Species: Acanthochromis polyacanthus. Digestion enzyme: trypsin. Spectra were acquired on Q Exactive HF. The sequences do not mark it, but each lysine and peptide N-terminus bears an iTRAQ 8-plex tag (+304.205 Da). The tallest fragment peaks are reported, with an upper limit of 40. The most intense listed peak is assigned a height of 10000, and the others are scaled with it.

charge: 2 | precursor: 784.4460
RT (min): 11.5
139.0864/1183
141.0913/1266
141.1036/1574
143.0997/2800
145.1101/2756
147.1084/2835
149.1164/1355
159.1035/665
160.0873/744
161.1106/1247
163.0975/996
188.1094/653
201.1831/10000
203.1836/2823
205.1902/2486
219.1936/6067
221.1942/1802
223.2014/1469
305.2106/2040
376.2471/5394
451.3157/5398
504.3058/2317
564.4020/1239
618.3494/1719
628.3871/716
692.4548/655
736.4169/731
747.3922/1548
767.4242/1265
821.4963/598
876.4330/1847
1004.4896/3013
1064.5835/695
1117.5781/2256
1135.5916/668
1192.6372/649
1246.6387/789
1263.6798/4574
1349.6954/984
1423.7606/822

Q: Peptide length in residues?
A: It contains 8 residues.

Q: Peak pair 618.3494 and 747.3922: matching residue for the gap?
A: Spacing 129.0428 -> glutamate (E), residue mass 129.0426.

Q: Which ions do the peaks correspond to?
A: 451.3157 y1, 564.4020 y2, 692.4548 y3, 821.4963 y4, 1064.5835 y6, 1192.6372 y7, 376.2471 b1, 504.3058 b2, 618.3494 b3, 747.3922 b4, 876.4330 b5, 1004.4896 b6, 1117.5781 b7, 305.2106 whole tag

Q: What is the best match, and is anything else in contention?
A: AQNEEQIK
Confidence in the match: 99%
Next best: nothing close

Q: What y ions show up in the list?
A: y1, y2, y3, y4, y6 and y7.

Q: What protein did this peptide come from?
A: Lamin B1 (A0A3Q1GBL5), residues 250 to 257.